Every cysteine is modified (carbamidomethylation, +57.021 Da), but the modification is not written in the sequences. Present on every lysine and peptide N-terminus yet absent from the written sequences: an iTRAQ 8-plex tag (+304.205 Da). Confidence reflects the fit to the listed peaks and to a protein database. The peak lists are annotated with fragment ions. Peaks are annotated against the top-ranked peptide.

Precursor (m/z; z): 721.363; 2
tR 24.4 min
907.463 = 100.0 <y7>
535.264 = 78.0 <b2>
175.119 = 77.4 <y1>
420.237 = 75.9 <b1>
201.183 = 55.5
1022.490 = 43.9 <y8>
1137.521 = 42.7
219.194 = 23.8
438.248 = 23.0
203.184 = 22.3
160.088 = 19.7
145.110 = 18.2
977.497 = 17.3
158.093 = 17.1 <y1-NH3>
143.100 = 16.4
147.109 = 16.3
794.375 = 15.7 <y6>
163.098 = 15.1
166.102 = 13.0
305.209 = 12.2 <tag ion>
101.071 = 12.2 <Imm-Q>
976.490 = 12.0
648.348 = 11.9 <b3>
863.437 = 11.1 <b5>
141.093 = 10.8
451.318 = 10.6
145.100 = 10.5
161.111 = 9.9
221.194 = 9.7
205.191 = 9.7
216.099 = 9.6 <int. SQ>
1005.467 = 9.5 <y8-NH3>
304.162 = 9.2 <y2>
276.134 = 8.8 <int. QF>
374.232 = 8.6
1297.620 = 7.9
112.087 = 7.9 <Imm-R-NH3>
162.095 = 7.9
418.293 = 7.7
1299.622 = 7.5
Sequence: DDLSQFQER
Certainty: 99%
Lower-ranked matches: n/a
Modified residues: only the fixed ones; Elemental formula: C54[13C]7H96N17[15N]O22; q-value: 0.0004; Protein: Gas vesicle protein C (gvpC, B0JPL0)

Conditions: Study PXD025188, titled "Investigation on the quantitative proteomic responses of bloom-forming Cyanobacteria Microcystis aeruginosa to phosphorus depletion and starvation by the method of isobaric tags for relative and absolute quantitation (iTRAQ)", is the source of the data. Sample: Microcystis aeruginosa. Recorded for this sample: strain: FACHB-905; material: cells; medium: BG-11 with varied phosphorus; time: 7 days; mixed conditions: phosphorus 5.4 mg/L (2 replicates), 0.054 mg/L (3 replicates), 0 mg/L (3 replicates); fraction: SCX fraction 5. The digesting enzyme was trypsin. Instrument and fragmentation method: Q Exactive HF, HCD.